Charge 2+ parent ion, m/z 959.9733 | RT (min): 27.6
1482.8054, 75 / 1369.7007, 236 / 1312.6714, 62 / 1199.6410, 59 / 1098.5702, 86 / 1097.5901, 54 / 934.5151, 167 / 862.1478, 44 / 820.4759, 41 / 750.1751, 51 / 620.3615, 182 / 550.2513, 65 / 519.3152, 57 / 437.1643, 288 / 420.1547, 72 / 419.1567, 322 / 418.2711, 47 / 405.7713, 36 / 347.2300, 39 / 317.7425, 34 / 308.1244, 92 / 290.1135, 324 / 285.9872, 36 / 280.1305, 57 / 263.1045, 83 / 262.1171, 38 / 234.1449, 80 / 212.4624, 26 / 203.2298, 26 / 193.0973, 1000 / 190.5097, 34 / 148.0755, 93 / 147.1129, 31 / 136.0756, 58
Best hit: [Carbamidomethyl]-YSELGNTYNSITTALSK (0.70); alternatively something else (0.30)
Observed mass: 1917.932 Da
Peak identities: 193.0973 a1 | 290.1135 b2-H2O | 419.1567 b3-H2O | 437.1643 b3 | 1369.7007 y13 | 620.3615 y6 | 934.5151 y9 | 308.1244 b2 | 234.1449 y2 | 1482.8054 y14 | 550.2513 b4 | 1312.6714 y12 | 136.0756 immonium Y | 519.3152 y5 | 280.1305 a2 | 1097.5901 y10 | 418.2711 y4 | 820.4759 y8 | 347.2300 y3 | 147.1129 y1

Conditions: Recorded for this sample: organism: Helicobacter pylori. Proteolysis: trypsin.